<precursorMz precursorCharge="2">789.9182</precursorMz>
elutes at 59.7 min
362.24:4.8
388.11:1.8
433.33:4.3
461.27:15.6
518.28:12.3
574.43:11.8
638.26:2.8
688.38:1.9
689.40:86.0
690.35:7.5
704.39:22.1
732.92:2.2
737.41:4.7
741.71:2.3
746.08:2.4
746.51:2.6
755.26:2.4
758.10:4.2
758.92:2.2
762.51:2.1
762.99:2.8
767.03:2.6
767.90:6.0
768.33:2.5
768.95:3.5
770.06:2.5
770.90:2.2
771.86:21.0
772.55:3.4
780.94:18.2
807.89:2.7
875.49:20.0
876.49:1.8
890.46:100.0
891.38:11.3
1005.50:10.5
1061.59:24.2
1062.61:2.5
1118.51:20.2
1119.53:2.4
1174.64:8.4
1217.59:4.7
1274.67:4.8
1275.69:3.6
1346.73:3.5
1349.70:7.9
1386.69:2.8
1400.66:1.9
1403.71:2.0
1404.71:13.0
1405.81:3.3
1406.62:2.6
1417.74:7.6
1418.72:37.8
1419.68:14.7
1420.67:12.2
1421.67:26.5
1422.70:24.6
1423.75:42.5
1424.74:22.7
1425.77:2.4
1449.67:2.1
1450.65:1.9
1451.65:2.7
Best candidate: [TMTpro]-GVIDGEGELTER
Conf.: 99%
Explained intensity: 58%; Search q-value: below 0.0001; Protein: SalK (KY5_7115c, A0A291QKZ4); Protein positions: 229-240; Order taken from the database: G7-E8
Peak identities:
518.28  y4
704.39  y6
890.46  y8
1005.50  y9
1118.51  y10
1217.59  y11
362.24  b1
461.27  b2
574.43  b3
689.40  b4
746.51  b5
875.49  b6
1061.59  b8
1174.64  b9
1275.69  b10
1404.71  b11
1386.69  b11-H2O
433.33  a2
780.94  precursor-H2O(2+)
690.35  b4+i
876.49  b6+i
891.38  y8+i
1062.61  b8+i
1119.53  y10+i
1405.81  b11+i

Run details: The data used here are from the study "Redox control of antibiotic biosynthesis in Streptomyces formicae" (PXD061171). Organism of origin: Streptomyces formicae. Conditions of this sample: material: whole-cell biomass; medium: SFM agar; time: 5 days growth. Protease: trypsin. Note that the data were acquired on Orbitrap Eclipse with CID fragmentation. Fragment masses are of low resolution, good to about 0.5 m/z.